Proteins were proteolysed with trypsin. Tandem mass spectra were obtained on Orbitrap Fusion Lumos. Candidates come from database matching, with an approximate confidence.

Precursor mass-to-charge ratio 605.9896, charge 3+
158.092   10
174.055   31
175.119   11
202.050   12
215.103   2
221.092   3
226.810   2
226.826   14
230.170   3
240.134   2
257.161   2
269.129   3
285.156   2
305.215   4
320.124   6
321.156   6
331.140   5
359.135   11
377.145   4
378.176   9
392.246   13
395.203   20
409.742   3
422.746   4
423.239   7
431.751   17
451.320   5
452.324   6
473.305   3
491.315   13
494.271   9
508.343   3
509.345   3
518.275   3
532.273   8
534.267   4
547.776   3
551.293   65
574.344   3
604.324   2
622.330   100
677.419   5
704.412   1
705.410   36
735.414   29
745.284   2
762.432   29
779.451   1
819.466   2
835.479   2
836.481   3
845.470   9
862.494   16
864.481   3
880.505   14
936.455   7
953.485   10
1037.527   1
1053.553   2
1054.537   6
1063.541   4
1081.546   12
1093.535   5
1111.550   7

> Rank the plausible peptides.
[TMTpro]-SVDVGTW[Dioxidation]IAGVGYR
Probability: 0.90
Competing matches: none

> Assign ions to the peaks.
ion	m/z
y1	175.119
y3	395.203
y4	494.271
y5	551.293
y6	622.330
y7	735.414
y8	953.485
y9	1054.537
y10	1111.550
b1	392.246
b2	491.315
b4	705.410
b5	762.432
b7	1081.546
y1-NH3	158.092
y2-NH3	321.156
y3-NH3	378.176
y5-NH3	534.267
y8-NH3	936.455
y10-H2O	1093.535
b2-H2O	473.305
b6-H2O	845.470
b7-H2O	1063.541
a4	677.419
a7	1053.553
int VD	215.103
int GY	221.092
int AGVG	285.156
int TW[Dioxidation]	320.124
int GTW[Dioxidation]-H2O	359.135
int GTW[Dioxidation]	377.145
cleaved tag	305.215

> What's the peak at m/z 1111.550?
Identity of m/z 1111.550: y10 - the last 10 residues (GTWIAGVGYR), charge 1+.

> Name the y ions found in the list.
y1, y3, y4, y5, y6, y7, y8, y9 and y10.

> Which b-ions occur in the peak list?
b1, b2, b4, b5 and b7.

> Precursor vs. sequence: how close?
The calculated value is m/z 605.9902, and the resulting error is -1.0 ppm.